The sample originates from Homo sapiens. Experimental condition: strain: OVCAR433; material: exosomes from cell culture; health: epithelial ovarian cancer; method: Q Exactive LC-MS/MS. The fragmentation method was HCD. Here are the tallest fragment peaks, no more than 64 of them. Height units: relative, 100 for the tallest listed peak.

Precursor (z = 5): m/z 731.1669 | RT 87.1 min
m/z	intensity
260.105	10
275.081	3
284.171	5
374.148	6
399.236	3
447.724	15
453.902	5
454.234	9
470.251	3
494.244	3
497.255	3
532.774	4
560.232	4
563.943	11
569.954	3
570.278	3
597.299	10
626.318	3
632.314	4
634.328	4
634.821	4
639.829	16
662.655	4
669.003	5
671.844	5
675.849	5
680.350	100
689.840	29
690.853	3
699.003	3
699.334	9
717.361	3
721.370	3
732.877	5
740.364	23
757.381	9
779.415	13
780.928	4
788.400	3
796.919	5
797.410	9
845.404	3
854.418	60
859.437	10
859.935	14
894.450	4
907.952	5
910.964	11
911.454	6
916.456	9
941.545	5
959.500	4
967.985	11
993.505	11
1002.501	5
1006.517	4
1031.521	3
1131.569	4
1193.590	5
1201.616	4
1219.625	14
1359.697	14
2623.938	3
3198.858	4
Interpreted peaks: 284.171 -> y(2) +HK, 470.251 -> y(3) +W, 1006.517 -> y(8), 1359.697 -> y(12), 680.350 -> y(12)++, 453.902 -> y(12)+++, 779.415 -> y(14)++ +VV, 859.437 -> y(15)++ +C[+57.0215], 916.456 -> y(16)++ +N, 1201.616 -> y(21)++, 399.236 -> b(3) +RIE, 757.381 -> b(7), 894.450 -> b(8) +H, 447.724 -> b(8)++, 993.505 -> b(9) +V, 497.255 -> b(9)++, 532.774 -> b(10)++ +A, 1193.590 -> b(11) +E, 597.299 -> b(11)++, 689.840 -> b(13)++ +GQ, 740.364 -> b(14)++ +T, 796.919 -> b(15)++ +L, 854.418 -> b(16)++ +D, 569.954 -> b(16)+++, 910.964 -> b(17)++ +L, 967.985 -> b(18)++ +N, 699.003 -> b(19)+++ +C[+57.0215], 797.410 -> b(22)+++ +VVP, 671.844 -> y(12)-NH3++, 721.370 -> y(13)-NH3++, 907.952 -> y(16)-NH3++, 788.400 -> b(15)-NH3++, 845.404 -> b(16)-H2O++, 260.105 -> internal C[+57.0215]V, 275.081 -> internal NC[+57.0215], 374.148 -> internal NC[+57.0215]V, 859.935 -> y(15)++ 13C
Match: RIEPSSSHVAEGQTLDLNC[+57.0215]VVPGQAHAQVTWHK
Estimated confidence: 99%
Modifications: carbamidomethylation on C19
Chemical formula: C157H247N49O50S
Calculated monoisotopic mass: 3650.8012 Da